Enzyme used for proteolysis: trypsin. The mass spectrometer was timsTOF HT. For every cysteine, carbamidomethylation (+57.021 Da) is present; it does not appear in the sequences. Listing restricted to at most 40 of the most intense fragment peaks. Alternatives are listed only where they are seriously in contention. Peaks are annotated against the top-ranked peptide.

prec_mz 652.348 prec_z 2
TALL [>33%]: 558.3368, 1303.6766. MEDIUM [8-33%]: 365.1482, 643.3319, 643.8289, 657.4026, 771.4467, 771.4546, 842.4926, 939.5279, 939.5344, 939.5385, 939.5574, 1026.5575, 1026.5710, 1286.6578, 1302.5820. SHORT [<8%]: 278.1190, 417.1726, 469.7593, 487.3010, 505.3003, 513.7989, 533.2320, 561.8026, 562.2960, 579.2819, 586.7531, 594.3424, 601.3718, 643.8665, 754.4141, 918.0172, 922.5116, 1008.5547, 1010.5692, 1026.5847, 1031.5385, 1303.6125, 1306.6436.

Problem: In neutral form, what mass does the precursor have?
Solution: With 1.00728 as the proton mass, (m/z − 1.00728) × 2 = 1302.681 Da.

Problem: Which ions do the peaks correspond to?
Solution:
487.3010	y4
558.3368	y5 +A
657.4026	y6 +V
771.4467	y7 +N
842.4926	y8 +A
939.5385	y9 +P
1026.5710	y10 +S
278.1190	b2 +YN
365.1482	b3 +S
533.2320	b5 +PA
579.2819	b11^2
754.4141	y7-NH3
922.5116	y9-NH3
1008.5547	y10-H2O
561.8026	y11-H2O^2
562.2960	y11-NH3^2
643.3319	precursor-H2O^2
643.8289	precursor-NH3^2
1303.6766	precursor

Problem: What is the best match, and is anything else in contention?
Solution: {"YNSPANVASRPK": "99%"}

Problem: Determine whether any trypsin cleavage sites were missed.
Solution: No missed sites.

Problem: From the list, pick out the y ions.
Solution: y4, y5, y6, y7, y8, y9 and y10.

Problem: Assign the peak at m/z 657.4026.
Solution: Peak at m/z 657.4026, assigned y6: the last 6 residues (VASRPK), charge 1+.

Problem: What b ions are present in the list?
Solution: b2, b3, b5 and b11.